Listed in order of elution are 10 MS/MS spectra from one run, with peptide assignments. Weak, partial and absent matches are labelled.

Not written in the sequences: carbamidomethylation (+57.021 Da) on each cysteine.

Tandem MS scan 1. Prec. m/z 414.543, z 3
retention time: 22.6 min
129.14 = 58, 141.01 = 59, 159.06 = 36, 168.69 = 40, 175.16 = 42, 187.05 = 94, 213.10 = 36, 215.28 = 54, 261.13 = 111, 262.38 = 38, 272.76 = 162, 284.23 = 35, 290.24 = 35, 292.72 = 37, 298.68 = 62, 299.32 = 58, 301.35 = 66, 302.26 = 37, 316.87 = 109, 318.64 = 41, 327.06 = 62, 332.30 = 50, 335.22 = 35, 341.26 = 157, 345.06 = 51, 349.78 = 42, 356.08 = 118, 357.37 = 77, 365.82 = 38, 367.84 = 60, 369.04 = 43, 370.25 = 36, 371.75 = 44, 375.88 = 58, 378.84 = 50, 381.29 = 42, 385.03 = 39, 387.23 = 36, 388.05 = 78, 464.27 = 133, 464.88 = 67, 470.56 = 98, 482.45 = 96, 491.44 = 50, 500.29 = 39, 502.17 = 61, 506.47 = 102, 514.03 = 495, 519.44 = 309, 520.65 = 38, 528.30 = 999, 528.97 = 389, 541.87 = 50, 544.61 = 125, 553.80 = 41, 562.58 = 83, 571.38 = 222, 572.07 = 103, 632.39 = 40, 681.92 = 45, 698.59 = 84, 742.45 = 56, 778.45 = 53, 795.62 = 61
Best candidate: GEANKPTPADNK
Estimated confidence: 99%
Modified residues: none; Share of listed intensity explained: 33%; Observed mass: 1240.607 Da; Order taken from the database: G1-E2, A3-K5, P6-T7, A9-D10, N11-K12
Annotation: b2 = 187.05 | y2 = 261.13 | y5++ = 272.76 | y7++ = 371.75 | b10-H2O++ or b5-H2O = 482.45 | b5 = 500.29 | y10-H2O++ = 519.44 | y10++ = 528.30 | b7 = 698.59 | y7 = 742.45 | b8 = 795.62

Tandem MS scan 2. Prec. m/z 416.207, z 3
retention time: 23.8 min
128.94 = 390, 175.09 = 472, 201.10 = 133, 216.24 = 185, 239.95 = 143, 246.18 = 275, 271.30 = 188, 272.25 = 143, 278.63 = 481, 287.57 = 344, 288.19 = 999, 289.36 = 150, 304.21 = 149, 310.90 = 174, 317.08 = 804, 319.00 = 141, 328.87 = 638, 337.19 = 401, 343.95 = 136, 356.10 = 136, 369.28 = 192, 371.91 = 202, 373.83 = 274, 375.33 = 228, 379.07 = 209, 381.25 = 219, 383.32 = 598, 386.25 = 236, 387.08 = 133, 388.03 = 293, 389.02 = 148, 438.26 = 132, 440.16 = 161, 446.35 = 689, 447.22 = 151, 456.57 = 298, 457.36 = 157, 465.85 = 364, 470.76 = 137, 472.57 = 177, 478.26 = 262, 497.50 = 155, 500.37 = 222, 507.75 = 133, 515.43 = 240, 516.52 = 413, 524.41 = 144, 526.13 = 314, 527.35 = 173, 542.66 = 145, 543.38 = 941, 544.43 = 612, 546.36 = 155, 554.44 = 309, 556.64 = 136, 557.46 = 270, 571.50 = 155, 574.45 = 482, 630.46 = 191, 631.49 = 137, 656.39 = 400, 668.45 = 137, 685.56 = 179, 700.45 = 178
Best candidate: SKEQAEQEAAR
Estimated confidence: 99%
Modified residues: none; Share of listed intensity explained: 27%; Observed mass: 1245.599 Da; Order taken from the database: S1-K2, E3-Q4, A5-E6
Annotation: y1 = 175.09 | b2 = 216.24 | y2 = 246.18 | y5++ = 287.57 | y3 or a3 = 317.08 | b6++ = 337.19 | y7++ = 388.03 | y4 = 446.35 | y4 M+1 = 447.22 | b8++ = 465.85 | y9++ = 516.52 | y5 = 574.45

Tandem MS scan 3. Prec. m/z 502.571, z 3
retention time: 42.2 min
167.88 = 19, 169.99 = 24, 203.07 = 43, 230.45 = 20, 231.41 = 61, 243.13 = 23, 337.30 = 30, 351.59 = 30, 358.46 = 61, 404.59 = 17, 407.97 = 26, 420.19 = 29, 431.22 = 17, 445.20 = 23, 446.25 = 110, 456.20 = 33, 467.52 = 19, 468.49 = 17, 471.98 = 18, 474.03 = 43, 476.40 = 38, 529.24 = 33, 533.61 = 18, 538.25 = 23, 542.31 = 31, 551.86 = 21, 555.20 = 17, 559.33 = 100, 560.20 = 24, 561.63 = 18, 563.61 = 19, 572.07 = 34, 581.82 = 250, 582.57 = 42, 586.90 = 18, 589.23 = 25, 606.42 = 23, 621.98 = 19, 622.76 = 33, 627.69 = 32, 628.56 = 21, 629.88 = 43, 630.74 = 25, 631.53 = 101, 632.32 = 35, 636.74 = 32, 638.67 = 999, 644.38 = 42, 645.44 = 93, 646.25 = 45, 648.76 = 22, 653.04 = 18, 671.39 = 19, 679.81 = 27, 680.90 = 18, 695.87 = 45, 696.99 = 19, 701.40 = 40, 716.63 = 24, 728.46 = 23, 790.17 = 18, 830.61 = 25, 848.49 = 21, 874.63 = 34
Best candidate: TEISEDDTGDKAPK
Estimated confidence: 98%
Modified residues: none; Share of listed intensity explained: 48%; Observed mass: 1504.691 Da; Order taken from the database: T1-E2, E5-T8, G9-A12, P13-K14
Annotation: a2 = 203.07 | b8++ = 446.25 | y10++ = 538.25 | b5-H2O = 542.31 | y11++ = 581.82 | b12++ = 631.53 | y12++ = 638.67

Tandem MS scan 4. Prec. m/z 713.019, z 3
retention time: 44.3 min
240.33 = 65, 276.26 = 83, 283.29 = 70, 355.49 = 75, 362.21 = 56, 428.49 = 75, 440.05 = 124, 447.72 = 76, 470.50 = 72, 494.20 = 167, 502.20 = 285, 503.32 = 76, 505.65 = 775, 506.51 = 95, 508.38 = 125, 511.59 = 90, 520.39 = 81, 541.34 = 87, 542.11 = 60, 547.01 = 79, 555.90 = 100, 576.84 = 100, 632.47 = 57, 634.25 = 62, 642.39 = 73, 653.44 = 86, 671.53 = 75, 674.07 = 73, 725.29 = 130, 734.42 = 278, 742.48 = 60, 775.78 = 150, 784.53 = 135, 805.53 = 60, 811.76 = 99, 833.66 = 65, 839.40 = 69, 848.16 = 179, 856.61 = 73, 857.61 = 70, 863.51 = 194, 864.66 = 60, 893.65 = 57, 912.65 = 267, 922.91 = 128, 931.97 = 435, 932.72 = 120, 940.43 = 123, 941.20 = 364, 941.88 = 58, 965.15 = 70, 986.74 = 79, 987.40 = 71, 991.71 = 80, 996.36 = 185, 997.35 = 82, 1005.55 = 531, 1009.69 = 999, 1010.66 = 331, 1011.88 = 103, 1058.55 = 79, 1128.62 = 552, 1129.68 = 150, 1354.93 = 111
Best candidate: KEGEGSTPAEAAPGAGPKPEEK
Estimated confidence: 99%
Modified residues: none; Share of listed intensity explained: 50%; Observed mass: 2136.035 Da; Order taken from the database: K1-E2, G3-S6, P8-E10, G16-K18, P19-E20, E21-K22
Annotation: b2-H2O = 240.33 | y2 = 276.26 | y8++ = 428.49 | b10++ = 494.20 | y4 = 502.20 | y4 M+1 = 503.32 | y10++ = 505.65 | b11-H2O++ = 520.39 | b12-H2O++ = 555.90 | b7-H2O = 671.53 | y15++ = 725.29 | y16++ = 775.78 | y7 = 784.53 | b9-H2O = 839.40 | y9 = 912.65 | y20++ = 940.43 | y10-H2O = 991.71 | b21++ or y21-H2O++ = 996.36 | y10 = 1009.69 | y10 M+1 = 1010.66 | b12 = 1128.62 | b12 M+1 = 1129.68

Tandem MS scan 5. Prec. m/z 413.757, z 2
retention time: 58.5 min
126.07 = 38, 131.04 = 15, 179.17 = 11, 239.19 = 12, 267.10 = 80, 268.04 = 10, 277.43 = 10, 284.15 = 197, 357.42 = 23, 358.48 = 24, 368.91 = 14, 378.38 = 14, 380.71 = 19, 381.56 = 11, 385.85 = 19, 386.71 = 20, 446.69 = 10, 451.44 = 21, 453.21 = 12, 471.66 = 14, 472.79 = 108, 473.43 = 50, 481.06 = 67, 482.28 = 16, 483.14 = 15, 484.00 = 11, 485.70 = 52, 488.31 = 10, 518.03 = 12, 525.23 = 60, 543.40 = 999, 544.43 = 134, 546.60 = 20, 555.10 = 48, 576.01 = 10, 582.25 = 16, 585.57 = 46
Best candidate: [+42.0106]-IKADPLK
Estimated confidence: 20%
Other possibilities: [+42.0106]-LKADPLK, 20%; IK[+42.0106]ADPLK, 5%
Observed mass: 825.499 Da
Annotation (top candidate): b2-NH3 = 267.10 | b2 = 284.15 | y3 = 357.42 | y5-H2O = 525.23 | y5 = 543.40 | y5 M+1 = 544.43

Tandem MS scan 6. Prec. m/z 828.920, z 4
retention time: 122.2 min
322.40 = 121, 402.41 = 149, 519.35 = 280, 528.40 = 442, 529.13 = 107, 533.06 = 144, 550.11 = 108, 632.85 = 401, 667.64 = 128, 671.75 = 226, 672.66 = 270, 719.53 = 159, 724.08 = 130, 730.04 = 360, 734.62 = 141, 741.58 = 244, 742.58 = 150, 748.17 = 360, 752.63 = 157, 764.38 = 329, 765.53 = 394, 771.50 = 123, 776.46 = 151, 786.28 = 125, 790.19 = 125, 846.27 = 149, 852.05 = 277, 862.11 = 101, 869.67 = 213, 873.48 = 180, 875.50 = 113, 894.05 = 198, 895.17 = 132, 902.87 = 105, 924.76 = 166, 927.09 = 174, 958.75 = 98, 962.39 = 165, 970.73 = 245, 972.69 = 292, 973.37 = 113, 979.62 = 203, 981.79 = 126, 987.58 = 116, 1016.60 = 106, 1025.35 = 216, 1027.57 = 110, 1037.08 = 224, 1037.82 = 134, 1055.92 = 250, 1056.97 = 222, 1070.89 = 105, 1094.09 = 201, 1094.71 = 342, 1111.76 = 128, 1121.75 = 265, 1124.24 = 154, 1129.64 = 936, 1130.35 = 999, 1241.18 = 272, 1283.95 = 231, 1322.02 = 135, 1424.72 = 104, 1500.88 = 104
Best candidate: AFNNKGDGPYSLTAVIHSAQDAPSEAPTAVGVK
Estimated confidence: 90%
Modified residues: none; Share of listed intensity explained: 29%; Observed mass: 3311.651 Da; Order taken from the database: A1-D7, G8-Y10, S11-L12, T13-H17, S18-A19, Q20-D21, S24-A26, P27-A29, V30-K33
Annotation: y4 = 402.41 | y11++ = 528.40 | b10++ = 533.06 | y7 = 671.75 | b21+++ = 730.04 | y16++ = 764.38 | y10 = 958.75 | b19++ = 972.69 | y21++ = 1025.35 | y11-H2O = 1037.82 | y11 = 1055.92 | b22++ = 1129.64 | y26++ = 1283.95 | b26++ = 1322.02

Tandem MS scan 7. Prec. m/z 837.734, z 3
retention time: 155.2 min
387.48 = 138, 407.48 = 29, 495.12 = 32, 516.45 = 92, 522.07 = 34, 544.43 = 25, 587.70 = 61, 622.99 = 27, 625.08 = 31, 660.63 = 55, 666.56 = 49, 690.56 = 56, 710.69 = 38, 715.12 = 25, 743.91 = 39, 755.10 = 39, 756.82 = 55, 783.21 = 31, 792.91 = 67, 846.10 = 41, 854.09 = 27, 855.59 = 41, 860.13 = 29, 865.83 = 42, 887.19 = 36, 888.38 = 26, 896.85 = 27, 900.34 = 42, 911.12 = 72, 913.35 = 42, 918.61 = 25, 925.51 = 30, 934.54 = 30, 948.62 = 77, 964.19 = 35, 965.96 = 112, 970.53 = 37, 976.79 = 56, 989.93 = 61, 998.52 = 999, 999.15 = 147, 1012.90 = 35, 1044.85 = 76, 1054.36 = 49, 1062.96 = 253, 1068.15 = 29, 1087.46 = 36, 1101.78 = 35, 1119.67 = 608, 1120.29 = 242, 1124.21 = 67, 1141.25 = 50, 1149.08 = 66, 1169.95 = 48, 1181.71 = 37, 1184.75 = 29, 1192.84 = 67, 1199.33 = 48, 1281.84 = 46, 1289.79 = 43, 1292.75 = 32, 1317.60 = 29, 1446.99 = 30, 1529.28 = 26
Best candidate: CLLEPLGLCCTFVDDISAYHK
Estimated confidence: 90%
Modified residues: only the fixed ones; Share of listed intensity explained: 44%; Observed mass: 2510.180 Da; Order taken from the database: C1-L2, P5-T11, F12-V13, D14-K21
Annotation: b3 = 387.48 | b4 = 516.45 | y8 = 948.62 | y17++ = 998.52 | y18++ = 1062.96 | y19++ = 1119.67 | b11 = 1317.60

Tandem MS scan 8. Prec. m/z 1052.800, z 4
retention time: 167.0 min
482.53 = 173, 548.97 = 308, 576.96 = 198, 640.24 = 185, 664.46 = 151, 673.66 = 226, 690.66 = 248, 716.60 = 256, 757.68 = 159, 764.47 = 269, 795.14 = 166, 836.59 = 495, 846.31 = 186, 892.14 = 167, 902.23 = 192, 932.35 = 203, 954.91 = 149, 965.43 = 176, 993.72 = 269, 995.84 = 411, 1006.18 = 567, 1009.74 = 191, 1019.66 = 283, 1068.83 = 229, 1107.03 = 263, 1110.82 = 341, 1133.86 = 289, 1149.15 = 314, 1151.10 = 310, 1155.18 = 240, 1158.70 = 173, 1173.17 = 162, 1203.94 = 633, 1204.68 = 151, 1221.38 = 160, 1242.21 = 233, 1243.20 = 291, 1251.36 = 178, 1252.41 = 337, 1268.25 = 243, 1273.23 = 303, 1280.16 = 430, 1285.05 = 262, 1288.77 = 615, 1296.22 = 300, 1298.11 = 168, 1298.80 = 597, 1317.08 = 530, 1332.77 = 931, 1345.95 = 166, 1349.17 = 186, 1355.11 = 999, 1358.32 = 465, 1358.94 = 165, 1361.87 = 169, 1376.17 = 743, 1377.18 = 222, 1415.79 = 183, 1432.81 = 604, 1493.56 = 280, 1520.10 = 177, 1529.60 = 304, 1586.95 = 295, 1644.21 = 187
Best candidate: AVDHINTTIAPVLISSGLSVVEQEKLDNLM[+15.9949]LDLDGTENK
Estimated confidence: 99%
Modified residues: oxidation on M30; Share of listed intensity explained: 34%; Observed mass: 4207.171 Da; Order taken from the database: A1-I9, P11-L13, G17-L18, S19-V20, V21-Q23, E24-L26, N28-L29, M30-E37
Annotation: b13++ = 673.66 | b18++ = 902.23 | y16++ = 932.35 | b9 = 965.43 | y19++ = 1110.82 | b23++ = 1173.17 | y21++ = 1203.94 | a12 = 1204.68 | y22-H2O++ = 1251.36 | y23++ = 1288.77 | b37+++ = 1317.08 | b38+++ = 1355.11 | b26++ = 1358.32 | y25++ = 1376.17 | b27++ = 1415.79 | y13 = 1493.56 | b29++ = 1529.60 | y29++ = 1586.95

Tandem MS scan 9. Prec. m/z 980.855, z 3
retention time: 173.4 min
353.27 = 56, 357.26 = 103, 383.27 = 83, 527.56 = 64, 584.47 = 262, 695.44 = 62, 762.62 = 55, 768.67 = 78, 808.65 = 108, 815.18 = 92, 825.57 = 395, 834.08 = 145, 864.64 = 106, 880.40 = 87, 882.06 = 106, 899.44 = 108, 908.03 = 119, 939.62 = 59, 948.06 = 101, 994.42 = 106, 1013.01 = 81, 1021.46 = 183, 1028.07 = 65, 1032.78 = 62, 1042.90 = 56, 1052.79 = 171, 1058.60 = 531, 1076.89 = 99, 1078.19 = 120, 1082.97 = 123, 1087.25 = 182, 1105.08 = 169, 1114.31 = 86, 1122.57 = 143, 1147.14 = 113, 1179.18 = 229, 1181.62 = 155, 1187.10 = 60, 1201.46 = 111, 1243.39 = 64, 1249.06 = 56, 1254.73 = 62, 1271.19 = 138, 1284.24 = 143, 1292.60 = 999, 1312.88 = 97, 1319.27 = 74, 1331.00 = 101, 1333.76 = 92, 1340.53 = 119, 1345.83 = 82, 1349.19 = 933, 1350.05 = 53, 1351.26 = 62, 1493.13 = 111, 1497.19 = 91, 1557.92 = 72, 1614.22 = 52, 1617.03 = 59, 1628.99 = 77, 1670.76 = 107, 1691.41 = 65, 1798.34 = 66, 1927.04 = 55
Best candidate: NEGVSSVLLGASSADQLMENIGAIQVLPK
Estimated confidence: 90%
Modified residues: none; Share of listed intensity explained: 62%; Observed mass: 2939.543 Da; Order taken from the database: N1-V4, S5-L9, G10-S13, A14-L17, N20-I21, L27-K29
Annotation: y3 = 357.26 | b4-NH3 = 383.27 | y5 = 584.47 | b17++ = 815.18 | y8 = 825.57 | b18++ = 880.40 | b9 = 899.44 | b10-NH3 = 939.62 | y20-NH3++ or y20-H2O++ = 1013.01 | y20++ = 1021.46 | y10 = 1052.79 | b21++ = 1058.60 | y21++ or b22-H2O++ = 1078.19 | b22++ = 1087.25 | b23++ = 1122.57 | b24++ = 1179.18 | y11 = 1181.62 | b13 = 1201.46 | b25++ = 1243.39 | b14-H2O = 1254.73 | y25++ = 1271.19 | b26++ = 1292.60 | y12 = 1312.88 | y27++ or b27++ = 1349.19 | b17 = 1628.99

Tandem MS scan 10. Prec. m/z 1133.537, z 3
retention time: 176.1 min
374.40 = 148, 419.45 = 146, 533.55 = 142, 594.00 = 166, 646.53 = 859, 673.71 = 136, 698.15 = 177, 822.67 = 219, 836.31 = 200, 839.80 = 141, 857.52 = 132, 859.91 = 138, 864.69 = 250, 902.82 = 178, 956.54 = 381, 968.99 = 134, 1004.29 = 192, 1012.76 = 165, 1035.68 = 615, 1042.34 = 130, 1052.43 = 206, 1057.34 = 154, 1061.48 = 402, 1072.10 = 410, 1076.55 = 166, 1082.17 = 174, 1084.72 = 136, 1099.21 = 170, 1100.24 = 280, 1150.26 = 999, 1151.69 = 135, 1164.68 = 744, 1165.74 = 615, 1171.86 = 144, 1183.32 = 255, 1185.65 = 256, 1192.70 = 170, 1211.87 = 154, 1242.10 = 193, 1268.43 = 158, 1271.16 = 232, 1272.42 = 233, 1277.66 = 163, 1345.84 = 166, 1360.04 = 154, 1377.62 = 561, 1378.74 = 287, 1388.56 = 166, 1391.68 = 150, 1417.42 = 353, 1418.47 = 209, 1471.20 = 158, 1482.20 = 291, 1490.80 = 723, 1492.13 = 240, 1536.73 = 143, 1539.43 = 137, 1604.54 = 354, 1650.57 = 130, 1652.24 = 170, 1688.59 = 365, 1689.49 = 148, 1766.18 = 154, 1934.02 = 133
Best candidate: DNATLLTQVQTTMCENLSTIEGNFANIDER
Estimated confidence: 90%
Modified residues: only the fixed ones; Share of listed intensity explained: 40%; Observed mass: 3397.589 Da; Order taken from the database: D1-Q8, M13-L17, S18-T19, G22-N23, F24-A25, N26-I27, D28-R30
Annotation: y3 = 419.45 | y5 = 646.53 | b8 = 857.52 | y7 = 864.69 | b9 = 956.54 | y9 = 1035.68 | y18++ = 1057.34 | b19++ = 1061.48 | b10 = 1084.72 | y10 = 1164.68 | y10 M+1 = 1165.74 | b11 = 1185.65 | b23++ = 1268.43 | y11 = 1277.66 | b25++ = 1377.62 | b27++ = 1490.80 | b28-H2O++ = 1539.43 | b17 = 1934.02

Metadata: Derived from Bos taurus. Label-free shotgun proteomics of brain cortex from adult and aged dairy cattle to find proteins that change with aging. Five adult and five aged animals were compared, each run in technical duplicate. Enzyme: trypsin. The fragmentation method was CID, and the measurements were made on LTQ Orbitrap. The fragment scans are low resolution (about ±0.5 m/z).